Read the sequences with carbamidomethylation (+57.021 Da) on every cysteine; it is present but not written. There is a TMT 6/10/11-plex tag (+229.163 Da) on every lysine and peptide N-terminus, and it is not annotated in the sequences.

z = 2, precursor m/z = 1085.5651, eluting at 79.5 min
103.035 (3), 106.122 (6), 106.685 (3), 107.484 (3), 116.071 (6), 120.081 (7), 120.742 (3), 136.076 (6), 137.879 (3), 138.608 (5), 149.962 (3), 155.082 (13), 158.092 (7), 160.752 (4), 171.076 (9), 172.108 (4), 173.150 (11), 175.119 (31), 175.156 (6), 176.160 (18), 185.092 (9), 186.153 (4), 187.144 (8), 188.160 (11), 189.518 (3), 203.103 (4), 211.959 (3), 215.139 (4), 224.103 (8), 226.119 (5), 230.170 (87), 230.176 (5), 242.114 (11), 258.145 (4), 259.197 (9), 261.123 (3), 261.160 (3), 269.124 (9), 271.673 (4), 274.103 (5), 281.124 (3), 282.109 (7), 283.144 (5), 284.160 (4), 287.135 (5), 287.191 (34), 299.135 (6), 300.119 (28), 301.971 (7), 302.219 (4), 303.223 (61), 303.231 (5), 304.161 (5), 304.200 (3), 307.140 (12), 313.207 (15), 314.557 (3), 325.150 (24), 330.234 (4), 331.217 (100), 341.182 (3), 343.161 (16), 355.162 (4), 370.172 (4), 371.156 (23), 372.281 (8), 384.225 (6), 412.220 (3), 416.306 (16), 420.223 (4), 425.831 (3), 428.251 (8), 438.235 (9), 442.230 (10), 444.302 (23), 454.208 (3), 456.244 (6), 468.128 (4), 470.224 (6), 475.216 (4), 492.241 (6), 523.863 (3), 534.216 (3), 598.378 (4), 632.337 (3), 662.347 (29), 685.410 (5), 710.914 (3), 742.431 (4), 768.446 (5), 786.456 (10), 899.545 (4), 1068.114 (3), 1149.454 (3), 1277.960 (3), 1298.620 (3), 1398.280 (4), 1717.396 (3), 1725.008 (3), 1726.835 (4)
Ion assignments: 175.119 -> y(1), 304.161 -> y(2), 492.241 -> y(4), 662.347 -> y(6), 1726.835 -> y(16), 331.217 -> b(1), 444.302 -> b(2), 598.378 -> b(4), 685.410 -> b(5), 786.456 -> b(6), 899.545 -> b(7), 158.092 -> y(1)-NH3, 287.135 -> y(2)-NH3, 475.216 -> y(4)-NH3, 768.446 -> b(6)-H2O, 303.223 -> a(1), 416.306 -> a(2), 224.103 -> internal PGS-H2O, 242.114 -> internal PGS, 258.145 -> internal AVS, 274.103 -> internal SDA, 282.109 -> internal PSD-H2O, 300.119 -> internal PSD, 343.161 -> internal PGST, 371.156 -> internal PSDA, 456.244 -> internal PGSTI, 470.224 -> internal PSDAV, 120.081 -> F immonium, 136.076 -> Y immonium, 230.170 -> tag ion
Candidate sequences:
  TIPGSTIFYPSDAVSTER (high)
Calculated mass: 2169.1157 Da
Error: -0.0 ppm
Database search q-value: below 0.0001
Source protein: transketolase (Tkt, Q9VHN7)
Location: 443-460

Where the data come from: Species: Drosophila melanogaster. Conditions of this sample: material: whole embryos; time: 3-5 h after egg laying (post-MZT); extract: iPOND streptavidin pull-down of EdU-labelled nascent chromatin; multiplexed conditions: EdU pulse and thymidine chase replicates. The protease here was trypsin. Fragmentation method: HCD.